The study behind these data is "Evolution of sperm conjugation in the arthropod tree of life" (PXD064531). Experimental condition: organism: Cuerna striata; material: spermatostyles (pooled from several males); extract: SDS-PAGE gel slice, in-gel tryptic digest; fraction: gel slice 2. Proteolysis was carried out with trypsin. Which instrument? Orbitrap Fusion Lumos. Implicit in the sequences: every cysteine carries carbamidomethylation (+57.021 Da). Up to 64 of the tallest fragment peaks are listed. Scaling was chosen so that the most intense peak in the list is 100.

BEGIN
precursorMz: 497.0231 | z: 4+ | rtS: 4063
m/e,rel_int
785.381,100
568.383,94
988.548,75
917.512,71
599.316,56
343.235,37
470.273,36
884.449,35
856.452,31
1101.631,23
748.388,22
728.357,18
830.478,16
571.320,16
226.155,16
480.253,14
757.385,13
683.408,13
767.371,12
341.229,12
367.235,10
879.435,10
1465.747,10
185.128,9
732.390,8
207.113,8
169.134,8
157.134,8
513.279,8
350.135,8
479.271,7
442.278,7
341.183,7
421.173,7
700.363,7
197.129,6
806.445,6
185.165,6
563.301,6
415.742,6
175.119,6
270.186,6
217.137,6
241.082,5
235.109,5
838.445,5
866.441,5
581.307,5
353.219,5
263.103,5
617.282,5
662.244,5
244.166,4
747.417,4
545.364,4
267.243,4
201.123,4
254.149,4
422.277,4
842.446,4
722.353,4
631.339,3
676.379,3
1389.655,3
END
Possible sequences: {"RIAEEEGVIASFDPKPVK": "98%"}
Elemental formula: C89H145N23O28 | Mass error: +0.2 ppm | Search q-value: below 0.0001 | Neutral mass: 1984.063 Da
Fragment matches: 343.24 (y3) | 568.38 (y5) | 683.41 (y6) | 830.48 (y7) | 415.74 (y7²⁺) | 917.51 (y8) | 988.55 (y9) | 1101.63 (y10) | 341.23 (b3) | 470.27 (b4) | 599.32 (b5) | 728.36 (b6) | 785.38 (b7) | 884.45 (b8) | 581.31 (b5-H2O) | 767.37 (b7-H2O) | 866.44 (b8-H2O) | 442.28 (a4) | 571.32 (a5) | 700.36 (a6) | 757.39 (a7) | 856.45 (a8) | 157.13 (int. IA-CO) | 169.13 (int. PV-CO) | 185.13 (int. IA) | 197.13 (int. PV) | 207.11 (int. SF-CO) | 226.16 (int. PK) | 235.11 (int. SF) | 263.10 (int. FD) | 341.18 (int. DPK) | 350.14 (int. SFD) | 421.17 (int. ASFD) | 422.28 (int. PKPV)